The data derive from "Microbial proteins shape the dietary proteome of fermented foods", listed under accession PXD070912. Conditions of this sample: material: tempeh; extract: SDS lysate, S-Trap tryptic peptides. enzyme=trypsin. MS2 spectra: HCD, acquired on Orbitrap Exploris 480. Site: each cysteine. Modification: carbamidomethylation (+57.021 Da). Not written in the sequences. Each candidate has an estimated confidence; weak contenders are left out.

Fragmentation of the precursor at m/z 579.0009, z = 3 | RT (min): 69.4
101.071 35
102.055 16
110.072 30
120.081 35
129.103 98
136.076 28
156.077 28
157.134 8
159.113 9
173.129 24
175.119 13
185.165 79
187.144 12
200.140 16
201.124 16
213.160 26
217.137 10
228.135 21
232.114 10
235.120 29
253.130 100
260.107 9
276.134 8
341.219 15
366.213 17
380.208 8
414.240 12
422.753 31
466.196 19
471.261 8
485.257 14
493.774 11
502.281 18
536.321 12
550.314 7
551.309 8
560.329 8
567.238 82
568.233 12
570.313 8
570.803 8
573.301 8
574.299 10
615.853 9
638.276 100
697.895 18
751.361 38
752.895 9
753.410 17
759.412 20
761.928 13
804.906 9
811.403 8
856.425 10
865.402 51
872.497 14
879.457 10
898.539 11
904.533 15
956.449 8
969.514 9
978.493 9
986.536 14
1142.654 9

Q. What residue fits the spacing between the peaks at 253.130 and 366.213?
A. Gap of 113.083 observed, consistent with residue mass 113.084 for leucine or isoleucine (L/I).

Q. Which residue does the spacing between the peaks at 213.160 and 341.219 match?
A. The interval measures 128.059 and matches glutamine (Q), residue mass 128.059.

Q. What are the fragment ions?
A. y(1) 156.077; y(2) 253.130; y(3) 366.213; y(8) 904.533; y(10)++ 560.329; y(12)++ 697.895; y(13)++ 761.928; b(2) 213.160; b(3) 341.219; y(2)-H2O 235.120; y(11)-NH3++ 615.853; y(13)-NH3++ 753.410; b(4)-NH3 471.261; a(2) 185.165; Q immonium 101.071; H immonium 110.072; F immonium 120.081

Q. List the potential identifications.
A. IVQFQSKPNTILLPH
How sure: high

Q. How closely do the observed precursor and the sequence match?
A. Error in ppm: -1.1 (calculated m/z 579.0016).

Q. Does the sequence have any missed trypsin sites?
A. Zero missed sites.

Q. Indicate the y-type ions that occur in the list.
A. y1, y2, y3, y8, y10, y12 and y13.

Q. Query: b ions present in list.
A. b2 and b3.